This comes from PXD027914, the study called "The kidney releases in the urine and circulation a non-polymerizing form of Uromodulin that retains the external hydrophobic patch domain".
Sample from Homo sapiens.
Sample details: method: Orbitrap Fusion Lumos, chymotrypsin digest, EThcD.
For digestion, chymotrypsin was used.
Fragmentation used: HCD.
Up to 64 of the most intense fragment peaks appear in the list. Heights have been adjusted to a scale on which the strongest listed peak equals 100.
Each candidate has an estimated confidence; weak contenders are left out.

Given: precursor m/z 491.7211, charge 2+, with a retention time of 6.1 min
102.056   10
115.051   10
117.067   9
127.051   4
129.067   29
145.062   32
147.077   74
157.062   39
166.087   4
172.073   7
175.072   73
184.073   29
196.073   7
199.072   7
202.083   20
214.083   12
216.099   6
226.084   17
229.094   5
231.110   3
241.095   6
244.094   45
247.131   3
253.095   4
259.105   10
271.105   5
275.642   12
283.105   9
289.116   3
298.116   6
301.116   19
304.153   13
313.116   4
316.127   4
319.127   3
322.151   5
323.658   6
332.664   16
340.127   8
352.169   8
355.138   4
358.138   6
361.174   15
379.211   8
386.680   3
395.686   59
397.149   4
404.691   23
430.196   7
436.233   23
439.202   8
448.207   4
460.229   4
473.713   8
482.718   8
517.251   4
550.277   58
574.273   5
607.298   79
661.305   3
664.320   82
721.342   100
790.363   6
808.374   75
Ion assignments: y1 +F 166.087, y3 +GR 379.211, y4 +G 436.233, y6 +GG 550.277, y6^2 275.642, y7 +G 607.298, y7^2 304.153, y8 +G 664.320, y8^2 332.664, y9 +G 721.342, y9^2 361.174, y10 +S 808.374, y10^2 404.691, y11^2 +S 448.207, b2 +SS 175.072, b4 +SG 319.127, y10-H2O 790.363, y10-H2O^2 395.686, y11-H2O^2 439.202, b2-H2O 157.062, b3-H2O 244.094, b4-H2O 301.116, b5-H2O 358.138, a2 147.077, precursor-H2O^2 482.718, GG internal 115.051, SG-CO internal 117.067, SG-H2O internal 127.051, SG internal 145.062, GGG internal 172.073, SGG-H2O internal 184.073, SGG internal 202.083, GGGG internal 229.094, SGGG internal 259.105, SSGG internal 289.116
Interpretation: SSSGGGGGGGRF [0.99]
Mods: none; Chemical formula: C38H59N15O16; Theoretical neutral mass: 981.4264 Da; Bond coverage: 9 of 11; Protein's organism: Homo sapiens; Neutral mass: 981.428 Da